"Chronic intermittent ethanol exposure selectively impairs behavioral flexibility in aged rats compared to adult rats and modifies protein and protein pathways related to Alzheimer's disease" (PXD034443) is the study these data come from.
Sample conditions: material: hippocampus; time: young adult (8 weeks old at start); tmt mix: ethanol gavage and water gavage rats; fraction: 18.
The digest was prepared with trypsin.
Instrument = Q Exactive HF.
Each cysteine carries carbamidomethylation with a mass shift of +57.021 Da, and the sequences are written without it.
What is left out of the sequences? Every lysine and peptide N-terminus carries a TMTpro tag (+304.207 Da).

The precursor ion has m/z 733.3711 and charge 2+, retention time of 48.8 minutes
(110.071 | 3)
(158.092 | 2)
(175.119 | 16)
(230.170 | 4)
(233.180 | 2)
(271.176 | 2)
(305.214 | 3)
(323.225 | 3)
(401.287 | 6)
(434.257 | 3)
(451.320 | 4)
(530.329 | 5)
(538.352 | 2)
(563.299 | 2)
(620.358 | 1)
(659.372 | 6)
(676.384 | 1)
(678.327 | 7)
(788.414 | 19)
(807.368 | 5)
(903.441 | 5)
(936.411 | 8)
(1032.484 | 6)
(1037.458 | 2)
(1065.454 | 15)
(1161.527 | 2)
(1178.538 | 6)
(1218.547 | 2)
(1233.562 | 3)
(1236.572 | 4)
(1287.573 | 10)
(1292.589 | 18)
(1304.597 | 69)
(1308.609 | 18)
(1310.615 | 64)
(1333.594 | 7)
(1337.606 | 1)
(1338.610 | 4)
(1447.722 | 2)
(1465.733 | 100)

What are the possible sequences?
  EEDEEELLR (confident, 99%)

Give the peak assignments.
175.119 → y1 +R
401.287 → y3 +LL
530.329 → y4 +E
659.372 → y5 +E
788.414 → y6 +E
903.441 → y7 +D
1032.484 → y8 +E
434.257 → b1 +E
563.299 → b2 +E
678.327 → b3 +D
807.368 → b4 +E
936.411 → b5 +E
1065.454 → b6 +E
1178.538 → b7 +L
158.092 → y1-NH3
271.176 → y2-NH3
1037.458 → a6
1465.733 → prec
305.214 → intact tag

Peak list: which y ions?
y1, y3, y4, y5, y6, y7 and y8.

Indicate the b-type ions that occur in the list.
b1, b2, b3, b4, b5, b6 and b7.